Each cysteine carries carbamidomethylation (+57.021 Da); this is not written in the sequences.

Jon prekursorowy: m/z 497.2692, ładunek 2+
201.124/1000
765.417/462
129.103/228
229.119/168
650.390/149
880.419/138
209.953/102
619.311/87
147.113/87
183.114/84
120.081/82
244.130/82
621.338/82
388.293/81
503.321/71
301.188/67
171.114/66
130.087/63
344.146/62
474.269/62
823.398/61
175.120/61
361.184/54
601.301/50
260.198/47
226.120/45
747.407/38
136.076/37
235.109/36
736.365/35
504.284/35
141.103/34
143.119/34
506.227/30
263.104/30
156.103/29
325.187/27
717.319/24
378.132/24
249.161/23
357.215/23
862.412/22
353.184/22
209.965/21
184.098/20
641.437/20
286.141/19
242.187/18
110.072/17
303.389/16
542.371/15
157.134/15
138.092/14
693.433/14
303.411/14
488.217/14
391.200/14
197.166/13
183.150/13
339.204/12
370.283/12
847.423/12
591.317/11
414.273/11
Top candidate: DLDFDKLK
Est. probability: 99%
Modifications: none | Molecular formula: C45H72N10O15 | Precursor mass error: +6.0 ppm | Bonds covered: 6 of 7 | Measured neutral mass: 992.524 Da
Peak annotations: y1 +K (147.113); y2 +L (260.198); y3 +K (388.293); y4 +D (503.321); y5 +F (650.390); y6 +D (765.417); b2 +DL (229.119); b3 +D (344.146); b7 (847.423); y1-H2O (129.103); y1-NH3 (130.087); y2-H2O (242.187); y3-H2O (370.283); y6-H2O (747.407); a2 (201.124); int DF-CO (235.109); int DK (244.130); int DF (263.104); int DKL (357.215); int DFD (378.132); int FDK (391.200); int FDKL (504.284); int DFDK (506.227); Imm-F (120.081)

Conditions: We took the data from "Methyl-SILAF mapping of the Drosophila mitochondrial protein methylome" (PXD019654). Taxon: Drosophila melanogaster. The peptides result from digestion with trypsin. Dissociation method: HCD.